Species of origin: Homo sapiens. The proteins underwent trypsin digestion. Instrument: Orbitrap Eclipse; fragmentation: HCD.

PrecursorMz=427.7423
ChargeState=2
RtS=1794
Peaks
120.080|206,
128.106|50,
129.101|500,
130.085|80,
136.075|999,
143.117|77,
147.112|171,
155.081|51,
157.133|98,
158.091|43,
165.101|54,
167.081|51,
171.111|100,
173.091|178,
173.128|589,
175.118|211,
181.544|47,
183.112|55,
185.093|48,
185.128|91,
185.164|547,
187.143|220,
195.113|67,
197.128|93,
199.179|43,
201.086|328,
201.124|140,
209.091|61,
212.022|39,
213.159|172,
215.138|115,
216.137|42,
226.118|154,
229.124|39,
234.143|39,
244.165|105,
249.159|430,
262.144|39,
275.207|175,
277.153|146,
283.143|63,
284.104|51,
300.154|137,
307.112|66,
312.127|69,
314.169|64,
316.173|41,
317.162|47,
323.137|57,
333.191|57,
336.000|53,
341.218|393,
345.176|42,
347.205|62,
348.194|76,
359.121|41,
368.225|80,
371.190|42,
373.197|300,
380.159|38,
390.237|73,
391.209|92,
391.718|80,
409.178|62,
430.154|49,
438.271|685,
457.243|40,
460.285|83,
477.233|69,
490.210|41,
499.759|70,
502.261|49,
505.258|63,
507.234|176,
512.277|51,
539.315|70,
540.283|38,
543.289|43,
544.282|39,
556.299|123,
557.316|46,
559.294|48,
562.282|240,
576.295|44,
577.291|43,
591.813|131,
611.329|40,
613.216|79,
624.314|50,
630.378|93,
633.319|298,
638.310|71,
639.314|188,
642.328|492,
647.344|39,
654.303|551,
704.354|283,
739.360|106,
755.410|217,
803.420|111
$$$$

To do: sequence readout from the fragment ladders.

The neutral mass is 853.470 Da for the 2+ precursor at m/z 427.7423.

y series read C-terminus first; origin at water plus a proton (19.018):
y1 147.112: +128.094 = K
y2 244.165: +97.053 = P
y3 341.218: +97.053 = P
y4 438.271: +97.053 = P
y5 539.315: +101.044 = T
y6 642.328: +103.013 = C
y7 755.410: +113.082 = L/I
From the last y ion up to MH+: 99.07 = V

b series | from N-terminus | start H+ (1.007):
b2 213.159: +212.152 = a gap that fits L/I + V (order open)
b3 316.173: +103.014 = C
b? 611.329: +295.156 = a stretch that the mass alone does not identify
From the end of the b ladder to the whole peptide (MH+, less water): 225.14 = a gap that fits K + P (order open)

Calculated mass 853.473 Da; matched peptide VLCTPPPK. Telling L from I takes more than these masses.

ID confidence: firm, 99%
Peak annotations:
| m/z | ion |
|---|---|
| 129.10 | y1-H2O |
| 130.09 | y1-NH3 |
| 147.11 | y1 |
| 185.16 | a2 |
| 213.16 | b2 |
| 244.17 | y2 |
| 316.17 | b3 |
| 341.22 | y3 |
| 438.27 | y4 |
| 539.32 | y5 |
| 611.33 | b6 |
| 624.31 | y6-H2O |
| 642.33 | y6 |
| 755.41 | y7 |